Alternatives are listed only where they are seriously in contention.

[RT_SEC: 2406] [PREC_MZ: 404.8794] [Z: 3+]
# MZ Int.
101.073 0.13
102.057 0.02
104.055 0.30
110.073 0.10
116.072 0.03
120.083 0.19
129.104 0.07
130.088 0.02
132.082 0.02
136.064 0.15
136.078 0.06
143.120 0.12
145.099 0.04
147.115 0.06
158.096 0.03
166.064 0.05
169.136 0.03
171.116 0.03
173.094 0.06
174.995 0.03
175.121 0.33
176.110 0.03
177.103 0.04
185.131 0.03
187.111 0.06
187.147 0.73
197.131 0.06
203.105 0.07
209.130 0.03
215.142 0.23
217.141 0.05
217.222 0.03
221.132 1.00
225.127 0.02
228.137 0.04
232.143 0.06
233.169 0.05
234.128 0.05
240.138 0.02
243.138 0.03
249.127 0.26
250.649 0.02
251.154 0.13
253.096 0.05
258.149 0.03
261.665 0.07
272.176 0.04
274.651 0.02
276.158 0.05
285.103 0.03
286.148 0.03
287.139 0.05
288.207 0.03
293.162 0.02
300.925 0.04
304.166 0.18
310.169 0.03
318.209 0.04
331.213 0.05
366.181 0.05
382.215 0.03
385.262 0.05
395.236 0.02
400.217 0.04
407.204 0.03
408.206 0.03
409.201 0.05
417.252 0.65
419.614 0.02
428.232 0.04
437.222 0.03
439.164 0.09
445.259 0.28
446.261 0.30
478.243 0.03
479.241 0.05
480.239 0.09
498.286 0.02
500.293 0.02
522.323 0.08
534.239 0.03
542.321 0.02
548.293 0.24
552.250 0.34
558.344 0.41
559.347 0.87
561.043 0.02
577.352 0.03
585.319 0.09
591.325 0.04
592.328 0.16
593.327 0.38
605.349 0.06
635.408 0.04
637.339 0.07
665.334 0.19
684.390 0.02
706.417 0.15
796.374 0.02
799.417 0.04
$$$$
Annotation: 102.057 imm(E); 104.055 imm(M); 110.073 imm(H); 158.096 y1-NH3; 175.121 y1; 209.130 y3^2; 251.154 b2; 274.651 y4^2; 287.139 y2-NH3; 304.166 y2; 366.181 b3; 417.252 y3; 437.222 b4; 439.164 int HDAD; 534.239 b5-H2O; 548.293 y4; 552.250 b5; 637.339 a6; 665.334 b6; 796.374 b7
Suggested sequence: IHDADLMLER
Est. probability: 0.99
Intensity explained: 27%; Bonds covered: 8 of 9; Observed mass: 1211.616 Da; Order taken from the database: I1-H2

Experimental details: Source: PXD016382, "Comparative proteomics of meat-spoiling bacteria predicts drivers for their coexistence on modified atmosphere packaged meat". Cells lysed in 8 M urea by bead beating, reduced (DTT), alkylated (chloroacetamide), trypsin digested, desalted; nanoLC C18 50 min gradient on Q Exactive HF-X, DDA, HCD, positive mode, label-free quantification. Recorded for this sample: material: bacterial cells; medium: meat simulation medium; time: exponential growth phase. The proteins underwent trypsin digestion. Acquired on Q Exactive HF-X with HCD.